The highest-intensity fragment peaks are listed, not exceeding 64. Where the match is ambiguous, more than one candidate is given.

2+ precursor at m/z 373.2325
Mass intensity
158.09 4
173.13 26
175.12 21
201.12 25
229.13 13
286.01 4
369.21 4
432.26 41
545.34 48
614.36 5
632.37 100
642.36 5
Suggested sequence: ISISVAR
P(correct): 99%
Competing matches: -
PTMs: none | Monoisotopic mass: 744.4494 Da | Matched intensity: 95% | Bonds covered: 4 of 6 | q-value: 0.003 | Neutral mass: 744.450 Da | Residues whose order the peaks leave open: S4-A6
Ions assigned:
175.12 → y1
432.26 → y4
545.34 → y5
632.37 → y6
201.12 → b2
158.09 → y1-NH3
229.13 → y2-NH3
614.36 → y6-H2O
173.13 → a2

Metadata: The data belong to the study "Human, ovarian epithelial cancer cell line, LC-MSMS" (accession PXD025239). Taxonomy: Homo sapiens. Sample details: strain: HeyA8; material: cells; genotype: ECM1 shRNA + HA-ECM1a wild type overexpression; extract: anti-HA co-IP, total cell lysate. The peptides result from digestion with trypsin. Mass spectrometer: Q Exactive. Fragmentation method: HCD.